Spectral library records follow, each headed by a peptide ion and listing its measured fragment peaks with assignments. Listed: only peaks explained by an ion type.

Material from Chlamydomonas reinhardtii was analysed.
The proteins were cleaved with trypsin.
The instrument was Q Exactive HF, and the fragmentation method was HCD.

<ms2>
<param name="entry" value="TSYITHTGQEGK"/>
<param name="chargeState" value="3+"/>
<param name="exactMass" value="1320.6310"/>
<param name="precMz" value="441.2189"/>
<moz>110.07 129.10 130.09 136.08 147.11 161.09 171.08 186.12 187.14 189.09 204.13 211.12 215.14 223.11 239.11 249.16 251.10 277.15 315.17 340.16 369.68 378.69 420.20 429.21 485.75 518.26 567.28 601.29 610.80 619.30 738.35 756.36 839.40 857.41 970.49</moz>
<rel>36 46 16 100 20 89 8 10 8 36 48 5 7 55 34 48 27 11 12 6 18 27 20 28 10 26 10 6 6 48 6 25 11 38 6</rel>
<label>"immonium H" "y1-H2O" "y1-NH3" "immonium Y" "y1" "a2" "b2-H2O" "y2-H2O" "int IT-CO" "b2" "y2" "int TH-CO" "int IT" "int SY-CO" "int TH" "int YI-CO" "int SY" "int YI" "y3-H2O" "int THT" "y7-H2O^2" "y7^2" "y8-H2O^2" "y8^2" "y9^2" "y5" "y10^2" "y6-H2O" "y11^2" "y6" "y7-H2O" "y7" "y8-H2O" "y8" "y9"</label>
</ms2>
Probability correct: 0.99

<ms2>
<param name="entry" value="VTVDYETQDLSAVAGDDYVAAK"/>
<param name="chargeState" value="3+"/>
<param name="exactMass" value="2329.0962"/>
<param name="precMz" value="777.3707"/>
<moz>101.07 129.10 130.09 136.08 147.11 173.13 183.11 201.12 218.15 244.09 282.18 289.19 345.14 388.26 415.22 666.34 707.32 838.39 909.43 1051.45</moz>
<rel>36 46 20 93 35 37 33 65 19 16 18 45 21 22 16 17 16 100 90 29</rel>
<label>"immonium Q" "y1-H2O" "y1-NH3" "immonium Y" "y1" "a2" "b2-H2O" "b2" "y2" "int AGD" "b3-H2O" "y3" "int TQD" "y4" "b4" "y6" "b6" "y8" "y9" "b9"</label>
</ms2>
Probability correct: 0.99

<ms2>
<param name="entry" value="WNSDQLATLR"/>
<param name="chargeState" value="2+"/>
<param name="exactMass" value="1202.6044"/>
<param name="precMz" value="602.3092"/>
<moz>101.07 159.09 175.12 284.10 288.20 389.25 460.29 573.37 701.43 816.45 903.49 1000.50 1017.54</moz>
<rel>36 100 55 36 10 14 31 25 39 13 42 12 31</rel>
<label>"immonium Q" "immonium W" "y1" "b2-NH3" "y2" "y3" "y4" "y5" "y6" "y7" "y8" "y9-NH3" "y9"</label>
</ms2>
Probability correct: 0.99

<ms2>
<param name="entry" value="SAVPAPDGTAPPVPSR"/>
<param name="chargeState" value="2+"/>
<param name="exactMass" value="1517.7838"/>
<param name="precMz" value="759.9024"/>
<moz>159.08 175.12 258.14 270.11 359.20 442.19 538.28 547.28 555.32 635.34 652.38 680.87 723.41 881.48 1093.55 1261.63 1326.65</moz>
<rel>26 11 25 11 21 10 12 39 10 14 100 14 17 14 39 28 18</rel>
<label>"b2" "y1" "b3" "int PDG" "y3" "int PDGTA" "y11-H2O^2" "y11^2" "y5" "y6-NH3" "y6" "y14^2" "y7" "y9" "y11" "y13" "b15-H2O"</label>
</ms2>
Probability correct: 0.99

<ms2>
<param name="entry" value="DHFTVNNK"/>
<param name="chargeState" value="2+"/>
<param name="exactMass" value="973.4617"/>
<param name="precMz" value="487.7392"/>
<moz>110.07 120.08 129.10 130.09 147.11 173.13 201.12 225.10 229.09 231.11 235.08 244.13 249.12 253.09 261.16 358.17 375.20 382.15 400.16 430.23 474.27 483.20 501.21 558.29 575.31 582.27 600.28 705.36 714.32 722.38</moz>
<rel>28 4 46 12 13 8 14 27 3 4 13 10 5 100 14 6 17 6 21 7 6 10 6 3 11 6 3 6 4 15</rel>
<label>"immonium H" "immonium F" "y1-H2O" "y1-NH3" "y1" "int TV-CO" "int TV" "a2" "int NN" "int FT-H2O" "b2-H2O" "y2-NH3" "int FT" "b2" "y2" "y3-NH3" "y3" "b3-H2O" "b3" "y7^2" "y4" "b4-H2O" "b4" "y5-NH3" "y5" "b5-H2O" "b5" "y6-NH3" "b6" "y6"</label>
</ms2>
Probability correct: 0.99